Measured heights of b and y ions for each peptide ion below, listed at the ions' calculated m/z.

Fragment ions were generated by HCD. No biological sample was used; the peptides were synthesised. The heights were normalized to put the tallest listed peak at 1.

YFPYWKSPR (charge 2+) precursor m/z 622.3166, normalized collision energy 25
311.139:0.100 b2+
359.204:0.040 y3+
418.724:0.010 y6++
467.251:1.000 y7++
487.299:0.040 y4+
540.785:0.090 y8++
673.378:0.050 y5+
757.334:0.010 b5+
836.441:0.030 y6+
933.494:0.320 y7+

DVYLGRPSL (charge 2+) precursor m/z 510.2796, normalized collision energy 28
132.102:0.010 y1+
215.103:0.310 b2+
316.187:0.060 y3+
378.166:0.250 b3+
403.232:0.170 y7++
472.288:0.020 y4+
491.250:0.020 b4+
529.309:1.000 y5+
642.393:0.570 y6+
704.373:0.040 b6+
805.457:0.800 y7+

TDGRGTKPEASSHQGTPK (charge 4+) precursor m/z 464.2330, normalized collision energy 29
147.113:0.190 y1+
217.082:0.130 b2+
244.166:0.650 y2+
334.180:0.130 y6++
345.213:0.040 y3+
358.688:0.140 b7++
380.188:1.000 y11+++
402.235:0.170 y4+
407.214:0.050 b8++
421.212:0.120 y8++
430.204:0.040 b4+
442.213:0.150 b13+++
456.730:0.230 y9++
471.736:0.040 b9++
475.576:0.090 y14+++
484.899:0.430 b14+++
487.226:0.040 b5+
503.906:0.270 b15+++
507.254:0.040 b10++
521.252:0.110 y10++
530.293:0.380 y5+
537.589:0.300 b16+++
546.617:0.260 y16+++
569.778:0.730 y11++
569.940:0.150 b17+++
584.959:0.250 y17+++
588.274:0.240 b6+
594.286:0.180 b12++
662.816:0.540 b13++
667.352:0.040 y6+
716.369:0.590 b7+
754.384:0.030 y7+
755.356:0.040 b15++
805.880:0.030 b16++
841.416:0.080 y8+
912.453:0.100 y9+

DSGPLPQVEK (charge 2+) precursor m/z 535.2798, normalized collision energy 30
147.113:0.170 y1+
203.066:0.090 b2+
276.155:0.050 y2+
300.671:0.020 y5++
357.140:0.050 b4+
357.213:0.020 y6++
375.224:0.070 y3+
405.740:0.250 y7++
434.250:0.140 y8++
470.225:0.040 b5+
477.766:0.010 y9++
503.282:0.050 y4+
600.335:1.000 y5+
713.419:0.120 y6+
794.404:0.010 b8+
810.472:0.220 y7+
867.493:0.180 y8+

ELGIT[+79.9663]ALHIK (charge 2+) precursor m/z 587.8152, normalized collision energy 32
147.113:0.690 y1+
243.134:0.420 b2+
260.197:0.680 y2+
300.155:0.410 b3+
381.699:0.050 y6++
397.256:0.910 y3+
413.239:0.040 b4+
466.752:0.370 y8++
510.340:0.750 y4+
523.294:0.210 y9++
581.377:0.910 y5+
665.291:0.030 b6+
762.391:0.500 y6+
875.475:0.050 y7+
915.434:0.050 b8+
932.497:1.000 y8+

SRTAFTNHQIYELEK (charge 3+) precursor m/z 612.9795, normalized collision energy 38
147.113:0.710 y1+
244.140:0.110 b2+
276.155:0.270 y2+
345.188:0.030 b3+
389.239:0.240 y3+
416.225:0.120 b4+
458.225:0.550 b8++
518.282:0.120 y4+
522.255:1.000 b9++
530.277:0.040 y8++
563.294:0.170 b5+
578.797:0.280 b10++
637.822:0.040 y10++
660.328:0.050 b11++
664.341:0.180 b6+
681.345:0.330 y5+
711.357:0.040 y11++
724.849:0.080 b12++
778.384:0.910 b7+
781.392:0.050 b13++
794.429:0.150 y6+
797.399:0.040 y13++
915.443:0.250 b8+
922.488:0.070 y7+
1043.502:0.040 b9+

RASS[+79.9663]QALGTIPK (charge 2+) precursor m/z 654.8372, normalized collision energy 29
147.113:0.070 y1+
228.146:0.020 b2+
244.166:1.000 y2+
315.178:0.010 b3+
357.250:0.040 y3+
397.681:0.020 b7++
426.192:0.010 b8++
476.716:0.020 b9++
515.319:0.040 y5+
628.403:0.020 y6+
681.272:0.060 b6+
699.440:0.010 y7+
794.356:0.060 b7+
827.499:0.020 y8+
851.377:0.030 b8+
952.425:0.060 b9+
1065.509:0.170 b10+

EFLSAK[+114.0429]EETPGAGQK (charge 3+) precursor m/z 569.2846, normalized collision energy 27
147.113:0.030 y1+
275.171:0.010 y2+
277.118:0.160 b2+
279.156:0.460 y6++
329.680:0.070 y7++
332.193:0.050 y3+
390.202:0.030 b3+
403.230:0.030 y4+
460.251:0.150 y5+
548.271:0.010 b5+
557.304:1.000 y6+
579.791:0.210 y10++
615.310:0.130 y11++
658.352:0.230 y7+
658.826:0.240 y12++
715.368:0.200 y13++
787.394:0.150 y8+
788.902:0.010 y14++
790.409:0.010 b6+
916.437:0.160 y9+
1149.542:0.010 b9+

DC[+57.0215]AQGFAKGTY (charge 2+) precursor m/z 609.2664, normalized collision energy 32
182.081:0.300 y1+
270.145:0.160 y5++
276.065:1.000 b2+
283.129:0.110 y2+
347.102:0.290 b3+
468.245:0.460 y4+
475.161:0.060 b4+
539.282:0.310 y5+
686.351:0.120 y6+
743.372:0.630 y7+
871.431:0.140 y8+
935.404:0.100 b9+
942.468:0.420 y9+
1036.452:0.100 b10+

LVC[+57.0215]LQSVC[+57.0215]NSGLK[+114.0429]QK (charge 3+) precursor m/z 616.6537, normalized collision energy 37
147.113:0.250 y1+
213.160:0.500 b2+
275.171:0.260 y2+
373.190:0.840 b3+
486.274:0.130 b4+
517.309:1.000 y3+
614.333:0.210 b5+
630.393:0.270 y4+
687.415:0.690 y5+
701.365:0.110 b6+
774.447:0.630 y6+
888.490:0.490 y7+
1048.520:0.660 y8+
1147.589:0.150 y9+
1234.621:0.270 y10+
1362.679:0.060 y11+

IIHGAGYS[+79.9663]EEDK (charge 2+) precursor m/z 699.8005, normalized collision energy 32
147.113:0.300 y1+
227.175:0.100 b2+
262.140:0.570 y2+
364.234:1.000 b3+
391.182:0.140 y3+
421.256:0.140 b4+
492.293:0.170 b5+
520.225:0.160 y4+
549.314:0.080 b6+
586.716:0.540 y10++
643.258:0.080 y11++
712.378:0.070 b7+
907.308:0.070 y7+
978.345:0.050 y8+
1035.367:0.300 y9+
1172.426:0.110 y10+